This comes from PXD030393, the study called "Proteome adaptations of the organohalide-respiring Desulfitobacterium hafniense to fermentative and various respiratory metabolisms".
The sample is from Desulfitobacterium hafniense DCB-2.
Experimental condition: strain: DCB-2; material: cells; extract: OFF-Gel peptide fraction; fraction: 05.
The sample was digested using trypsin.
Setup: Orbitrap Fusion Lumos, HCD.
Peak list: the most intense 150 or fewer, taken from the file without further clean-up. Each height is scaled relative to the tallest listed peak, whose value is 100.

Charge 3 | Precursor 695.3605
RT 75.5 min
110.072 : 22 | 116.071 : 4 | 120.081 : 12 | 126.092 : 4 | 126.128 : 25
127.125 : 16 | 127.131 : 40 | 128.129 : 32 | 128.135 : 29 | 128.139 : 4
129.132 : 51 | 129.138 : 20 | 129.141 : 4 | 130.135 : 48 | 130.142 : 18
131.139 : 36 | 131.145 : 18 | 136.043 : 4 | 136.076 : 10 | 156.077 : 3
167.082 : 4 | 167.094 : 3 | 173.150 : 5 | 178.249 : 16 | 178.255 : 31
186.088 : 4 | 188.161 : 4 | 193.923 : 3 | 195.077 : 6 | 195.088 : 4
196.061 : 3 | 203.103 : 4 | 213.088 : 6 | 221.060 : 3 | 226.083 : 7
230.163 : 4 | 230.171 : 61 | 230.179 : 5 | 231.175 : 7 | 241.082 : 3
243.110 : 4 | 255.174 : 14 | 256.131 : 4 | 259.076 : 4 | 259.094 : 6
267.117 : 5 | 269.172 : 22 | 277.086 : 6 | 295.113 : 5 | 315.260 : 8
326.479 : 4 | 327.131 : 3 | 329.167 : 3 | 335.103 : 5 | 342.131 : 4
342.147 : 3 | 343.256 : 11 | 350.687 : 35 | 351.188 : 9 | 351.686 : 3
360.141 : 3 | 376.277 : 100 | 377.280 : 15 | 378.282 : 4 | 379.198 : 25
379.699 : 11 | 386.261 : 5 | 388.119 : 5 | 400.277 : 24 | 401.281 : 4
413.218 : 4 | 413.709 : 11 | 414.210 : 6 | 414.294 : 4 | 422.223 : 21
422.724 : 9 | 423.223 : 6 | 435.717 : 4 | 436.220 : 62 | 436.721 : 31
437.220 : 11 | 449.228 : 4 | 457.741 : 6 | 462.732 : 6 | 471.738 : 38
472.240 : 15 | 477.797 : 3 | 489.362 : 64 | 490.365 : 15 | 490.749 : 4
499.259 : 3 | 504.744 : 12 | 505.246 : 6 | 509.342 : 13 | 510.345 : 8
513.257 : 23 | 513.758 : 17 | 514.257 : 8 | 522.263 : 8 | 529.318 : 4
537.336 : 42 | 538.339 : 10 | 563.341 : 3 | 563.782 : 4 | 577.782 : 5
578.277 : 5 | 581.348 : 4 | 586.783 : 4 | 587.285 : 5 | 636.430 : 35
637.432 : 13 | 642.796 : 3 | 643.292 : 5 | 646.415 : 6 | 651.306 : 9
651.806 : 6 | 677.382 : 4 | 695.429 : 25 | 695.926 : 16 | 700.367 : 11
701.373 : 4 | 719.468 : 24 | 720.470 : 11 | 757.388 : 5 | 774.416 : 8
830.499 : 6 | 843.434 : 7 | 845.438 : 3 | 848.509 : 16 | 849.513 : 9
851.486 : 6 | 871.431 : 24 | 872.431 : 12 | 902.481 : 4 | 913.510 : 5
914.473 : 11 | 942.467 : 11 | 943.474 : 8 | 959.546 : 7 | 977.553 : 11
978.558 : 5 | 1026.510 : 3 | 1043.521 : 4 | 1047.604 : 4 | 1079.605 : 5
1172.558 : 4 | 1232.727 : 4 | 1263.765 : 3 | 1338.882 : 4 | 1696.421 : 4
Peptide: (tmt)-IGHM(diox)GNATEEM(ox)FIK(tmt) [strong, 90%]
Calculated mass: 2083.0484 Da
Precursor error: +5.4 ppm
Matched intensity: 77%
Backbone bonds with an ion: 13 of 13
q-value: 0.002
Precursor neutral mass: 2083.060 Da
Order not shown by the fragments: none
Labelled peaks:
y1 +K(tmt) 376.28
y2 +I 489.36
y3 +F 636.43
b1 +(tmt)-I 343.26
b2 +G 400.28
b3 +H 537.34
b3^2 269.17
b4 +M(diox) 700.37
b4^2 350.69
b5 +G 757.39
b5^2 379.20
b6 +N 871.43
b6^2 436.22
b7 +A 942.47
b7^2 471.74
b8 +T 1043.52
b8^2 522.26
b9 +E 1172.56
b9^2 586.78
b10^2 +E 651.31
y4-64 719.47
y5-64 848.51
y6-64 977.55
b7-18^2 462.73
b8-18^2 513.26
b9-18^2 577.78
b10-17^2 642.80
a1 315.26
a3 509.34
a6 843.43
a7 914.47
GH-28 internal 167.09
NA internal 186.09
GH internal 195.09
M(diox)G internal 221.06
EE-18 internal 241.08
GNA internal 243.11
EM(ox)-18 internal 259.08
EE internal 259.09
M(ox)F-28 internal 267.12
EM(ox) internal 277.09
M(ox)F internal 295.11
M(diox)GN internal 335.10
TEE-18 internal 342.13
TEE internal 360.14
imm(H) 110.07
imm(F) 120.08
tag ion 230.17
tag reporter 126.13
tag reporter 127.13
tag reporter 127.13
tag reporter 128.13
tag reporter 128.14
tag reporter 128.14
tag reporter 129.13
tag reporter 129.14
tag reporter 129.14
tag reporter 130.14
tag reporter 130.14
tag reporter 131.14
tag reporter 131.15
tag ion isotope 231.18
b4^2 isotope 351.19
y1 isotope 377.28
y1 2nd isotope 378.28
b5^2 isotope 379.70
b2 isotope 401.28
b6^2 isotope 436.72
b6^2 2nd isotope 437.22
b7^2 isotope 472.24
y2 isotope 490.37
a3 isotope 510.35
b8-18^2 isotope 513.76
b8-18^2 2nd isotope 514.26
b3 isotope 538.34
b9^2 isotope 587.29
y3 isotope 637.43
b10-17^2 isotope 643.29
b10^2 isotope 651.81
b4 isotope 701.37
y4-64 isotope 720.47
y5-64 isotope 849.51
b6 isotope 872.43
b7 isotope 943.47
y6-64 isotope 978.56